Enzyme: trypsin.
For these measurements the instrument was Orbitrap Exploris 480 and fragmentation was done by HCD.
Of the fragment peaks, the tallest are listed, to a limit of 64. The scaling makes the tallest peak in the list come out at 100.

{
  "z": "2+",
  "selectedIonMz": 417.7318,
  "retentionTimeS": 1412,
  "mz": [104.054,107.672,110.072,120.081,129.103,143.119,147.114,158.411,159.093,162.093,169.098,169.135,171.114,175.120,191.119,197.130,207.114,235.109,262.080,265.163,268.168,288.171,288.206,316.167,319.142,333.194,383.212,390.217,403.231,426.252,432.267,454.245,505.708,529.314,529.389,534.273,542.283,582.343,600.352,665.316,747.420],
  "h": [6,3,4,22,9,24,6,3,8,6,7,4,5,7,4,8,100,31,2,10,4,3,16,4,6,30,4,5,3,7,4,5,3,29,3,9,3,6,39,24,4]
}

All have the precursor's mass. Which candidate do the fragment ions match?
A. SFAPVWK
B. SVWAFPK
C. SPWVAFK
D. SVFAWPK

SFAPVWK, option A. How many b and y ions match? 8 for A, 2 for B, 2 for C and 2 for D.

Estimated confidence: 99%
Fragment assignments: {"immonium F": 120.081, "y1-H2O+": 129.103, "y1+": 147.114, "immonium W": 159.093, "internal AP": 169.098, "internal PV-CO": 169.135, "internal PV": 197.130, "a2+": 207.114, "b2+": 235.109, "y4++": 265.163, "internal APV": 268.168, "y2-NH3+": 316.167, "y2+": 333.194, "internal PVW": 383.212, "y3+": 432.267, "internal APVW": 454.245, "y4+": 529.314, "y5+": 600.352, "y6+": 747.420}